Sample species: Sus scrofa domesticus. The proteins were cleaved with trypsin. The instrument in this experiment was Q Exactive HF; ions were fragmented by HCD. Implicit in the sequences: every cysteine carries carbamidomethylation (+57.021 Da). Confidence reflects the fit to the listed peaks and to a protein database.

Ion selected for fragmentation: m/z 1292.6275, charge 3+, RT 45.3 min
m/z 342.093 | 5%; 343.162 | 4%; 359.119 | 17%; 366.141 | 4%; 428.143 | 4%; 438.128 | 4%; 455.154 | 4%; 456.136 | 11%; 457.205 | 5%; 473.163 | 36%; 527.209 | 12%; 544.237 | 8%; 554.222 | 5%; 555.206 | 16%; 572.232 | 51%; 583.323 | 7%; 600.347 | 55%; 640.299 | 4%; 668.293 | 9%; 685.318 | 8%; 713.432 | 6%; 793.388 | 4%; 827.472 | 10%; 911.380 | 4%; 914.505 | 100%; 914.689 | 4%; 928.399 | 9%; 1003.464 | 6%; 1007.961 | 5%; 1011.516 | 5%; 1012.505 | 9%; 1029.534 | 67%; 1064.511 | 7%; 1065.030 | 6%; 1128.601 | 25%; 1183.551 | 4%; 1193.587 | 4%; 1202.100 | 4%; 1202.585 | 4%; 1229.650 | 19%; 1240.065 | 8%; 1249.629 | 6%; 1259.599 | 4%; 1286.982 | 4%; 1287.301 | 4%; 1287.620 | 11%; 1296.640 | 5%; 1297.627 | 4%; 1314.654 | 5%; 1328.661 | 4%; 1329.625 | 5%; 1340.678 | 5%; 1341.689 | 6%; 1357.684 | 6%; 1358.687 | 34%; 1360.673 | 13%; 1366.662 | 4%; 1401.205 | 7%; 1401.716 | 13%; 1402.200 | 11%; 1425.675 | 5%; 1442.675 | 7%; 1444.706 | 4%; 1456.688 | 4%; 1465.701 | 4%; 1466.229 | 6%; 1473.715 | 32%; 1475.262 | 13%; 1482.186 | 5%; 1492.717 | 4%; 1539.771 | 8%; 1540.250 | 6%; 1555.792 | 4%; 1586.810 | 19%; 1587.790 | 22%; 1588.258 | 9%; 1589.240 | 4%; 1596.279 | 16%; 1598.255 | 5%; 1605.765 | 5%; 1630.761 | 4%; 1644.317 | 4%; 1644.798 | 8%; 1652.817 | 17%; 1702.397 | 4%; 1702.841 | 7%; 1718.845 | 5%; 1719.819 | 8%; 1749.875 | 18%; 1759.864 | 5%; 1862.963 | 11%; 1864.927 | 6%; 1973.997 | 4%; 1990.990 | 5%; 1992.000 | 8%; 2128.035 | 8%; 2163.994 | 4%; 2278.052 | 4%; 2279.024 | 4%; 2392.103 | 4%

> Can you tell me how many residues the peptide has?
The peptide is 33 residues long.

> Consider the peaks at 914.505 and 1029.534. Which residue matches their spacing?
Subtraction gives 115.029, which matches the residue mass of asparagine (N) with deamidation (115.027).

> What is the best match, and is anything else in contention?
DNENVINEFSSELEKHQLYIDETVN(deam)SNIPTNLR
Confidence: firm, 99%
Other candidates: none in contention

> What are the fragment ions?
342.093	b3-NH3
343.162	internal-ENV
359.119	b3
455.154	b4-H2O
456.136	b4-NH3
457.205	internal-NENV
473.163	b4
544.237	a5
554.222	b5-H2O
555.206	b5-NH3
572.232	b5
583.323	y5-NH3
600.347	y5
668.293	b6-NH3
685.318	b6
713.432	y6
827.472	y7
911.380	b8-NH3
914.505	y8
928.399	b8
1011.516	y9-H2O
1012.505	y9-NH3
1029.534	y9
1128.601	y10
1229.650	y11
1259.599	b21^2
1340.678	y12-H2O
1341.689	y12-H2O 13C
1357.684	y23^2
1358.687	y12
1401.205	y24^2
1401.716	y24^2 13C
1456.688	y13-NH3
1466.229	y25-NH3^2
1473.715	y13
1586.810	y14
1596.279	y27^2
1644.317	y28-NH3^2
1652.817	y28^2
1749.875	y15
1862.963	y16
1973.997	y17-NH3
1990.990	y17
1992.000	y17 13C

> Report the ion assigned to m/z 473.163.
m/z 473.163, ion b4, the first 4 residues (DNEN), charge 1+.